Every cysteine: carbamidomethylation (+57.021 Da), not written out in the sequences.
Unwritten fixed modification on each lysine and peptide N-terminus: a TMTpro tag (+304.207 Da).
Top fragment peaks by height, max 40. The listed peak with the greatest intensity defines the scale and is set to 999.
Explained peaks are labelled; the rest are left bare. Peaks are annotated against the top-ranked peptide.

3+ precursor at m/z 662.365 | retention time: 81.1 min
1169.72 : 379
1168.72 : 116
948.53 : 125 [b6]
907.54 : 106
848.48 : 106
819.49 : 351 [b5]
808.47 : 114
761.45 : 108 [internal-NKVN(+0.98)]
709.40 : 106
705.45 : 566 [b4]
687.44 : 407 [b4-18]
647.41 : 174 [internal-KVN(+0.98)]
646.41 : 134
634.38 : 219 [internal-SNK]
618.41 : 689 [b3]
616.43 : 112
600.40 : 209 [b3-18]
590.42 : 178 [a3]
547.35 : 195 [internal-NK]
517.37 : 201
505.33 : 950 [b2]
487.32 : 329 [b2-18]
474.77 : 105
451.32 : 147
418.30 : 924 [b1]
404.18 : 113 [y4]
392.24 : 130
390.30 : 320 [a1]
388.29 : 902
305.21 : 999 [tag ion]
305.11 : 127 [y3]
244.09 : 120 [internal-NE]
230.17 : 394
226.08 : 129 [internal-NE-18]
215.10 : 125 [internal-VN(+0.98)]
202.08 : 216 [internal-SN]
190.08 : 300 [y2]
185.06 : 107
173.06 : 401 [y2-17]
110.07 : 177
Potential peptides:
* ISLSNESNKVN(+0.98)GN, probability 95%
Molecular formula: C71[13C]14H143N19[15N]4O30 | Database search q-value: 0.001 | Protein: Glycogen phosphorylase, liver form (PYGL, P06737)

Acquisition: Species: Homo sapiens. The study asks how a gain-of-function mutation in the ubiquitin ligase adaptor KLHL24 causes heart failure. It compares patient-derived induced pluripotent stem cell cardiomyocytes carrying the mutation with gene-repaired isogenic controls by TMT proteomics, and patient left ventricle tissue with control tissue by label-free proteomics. Cardiomyocytes were lysed in SDS, reduced, alkylated, digested with trypsin, labelled with TMTpro, pooled and split into 20 high-pH fractions. FFPE heart tissue was digested label-free. Both were run on nanoLC C18 with Orbitrap Exploris 480 DDA. Enzyme used for proteolysis: trypsin. MS2 spectra: HCD, acquired on Orbitrap Exploris 480.